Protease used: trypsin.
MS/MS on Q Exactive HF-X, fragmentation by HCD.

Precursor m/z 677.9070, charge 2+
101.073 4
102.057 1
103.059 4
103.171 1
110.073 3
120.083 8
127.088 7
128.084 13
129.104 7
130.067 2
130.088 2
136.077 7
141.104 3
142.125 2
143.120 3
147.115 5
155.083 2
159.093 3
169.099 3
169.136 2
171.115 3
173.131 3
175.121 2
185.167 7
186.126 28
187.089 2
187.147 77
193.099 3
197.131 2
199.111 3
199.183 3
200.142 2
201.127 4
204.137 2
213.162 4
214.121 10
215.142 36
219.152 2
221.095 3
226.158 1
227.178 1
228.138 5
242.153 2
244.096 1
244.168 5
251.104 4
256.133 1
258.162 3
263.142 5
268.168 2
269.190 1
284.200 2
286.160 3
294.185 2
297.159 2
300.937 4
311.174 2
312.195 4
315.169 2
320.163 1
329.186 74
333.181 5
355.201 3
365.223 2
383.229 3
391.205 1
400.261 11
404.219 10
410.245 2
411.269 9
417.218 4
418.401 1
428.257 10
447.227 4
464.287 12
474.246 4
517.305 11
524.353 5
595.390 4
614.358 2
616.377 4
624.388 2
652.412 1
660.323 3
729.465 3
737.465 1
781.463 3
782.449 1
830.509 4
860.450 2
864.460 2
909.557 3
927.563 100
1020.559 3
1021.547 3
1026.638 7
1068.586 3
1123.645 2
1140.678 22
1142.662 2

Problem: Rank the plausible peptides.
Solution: TINVPTLVIAGEK
Conf.: very strong, 98%

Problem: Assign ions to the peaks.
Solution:
147.115 y1
333.181 y3
404.219 y4
517.305 y5
616.377 y6
729.465 y7
830.509 y8
927.563 y9
464.287 y9++
1026.638 y10
1140.678 y11
215.142 b2
329.186 b3
428.257 b4
129.104 y1-H2O
130.088 y1-NH3
315.169 y3-H2O
909.557 y9-H2O
1123.645 y11-NH3
197.131 b2-H2O
311.174 b3-H2O
410.245 b4-H2O
187.147 a2
400.261 a4
171.115 internal PT-CO
185.167 internal LV-CO
186.126 internal NV-CO
199.111 internal PT
200.142 internal IN-CO
213.162 internal LV
214.121 internal NV
228.138 internal IN
242.153 internal IAG
284.200 internal VIA
294.185 internal PTL-H2O
312.195 internal PTL
524.353 internal PTLVI
595.390 internal PTLVIA
102.057 imm(E)

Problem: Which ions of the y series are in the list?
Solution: y1, y3, y4, y5, y6, y7, y8, y9, y10 and y11.

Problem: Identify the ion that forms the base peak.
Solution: m/z 927.563 corresponds to y9, i.e. the last 9 residues (PTLVIAGEK), charge 1+.